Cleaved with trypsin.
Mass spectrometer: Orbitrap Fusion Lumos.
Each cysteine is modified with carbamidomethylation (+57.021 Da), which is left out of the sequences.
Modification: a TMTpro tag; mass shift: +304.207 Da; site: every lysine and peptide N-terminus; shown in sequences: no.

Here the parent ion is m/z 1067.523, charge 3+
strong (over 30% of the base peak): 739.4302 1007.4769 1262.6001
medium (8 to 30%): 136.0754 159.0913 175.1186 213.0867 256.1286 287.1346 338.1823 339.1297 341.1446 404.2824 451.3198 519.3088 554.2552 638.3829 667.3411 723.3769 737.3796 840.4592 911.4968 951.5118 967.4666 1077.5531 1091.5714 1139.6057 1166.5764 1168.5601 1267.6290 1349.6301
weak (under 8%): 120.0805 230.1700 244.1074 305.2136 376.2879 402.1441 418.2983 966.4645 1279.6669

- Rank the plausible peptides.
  {"VSFTPDGCVLVGWESPASPGADISEYR": "high, 99%"}

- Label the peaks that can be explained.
  175.1186 y_1 +R, 338.1823 y_2 +Y, 554.2552 y_4 +SE, 667.3411 y_5 +I, 1007.4769 y_9, 1262.6001 y_12 +PAS, 1349.6301 y_13 +S, 967.4666 y_18++, 404.2824 b_1 +V, 638.3829 b_3 +SF, 739.4302 b_4 +T, 951.5118 b_6 +PD, 1168.5601 b_8 +GC, 1267.6290 b_9 +V, 376.2879 a_1, 213.0867 int(PD), 244.1074 int(GW), 256.1286 int(SPA), 341.1446 int(PGAD), 120.0805 Imm-F, 136.0754 Imm-Y, 159.0913 Imm-W, 305.2136 intact tag

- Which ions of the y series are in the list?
  y1, y2, y4, y5, y9, y12, y13 and y18.

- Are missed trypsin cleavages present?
  Zero missed sites.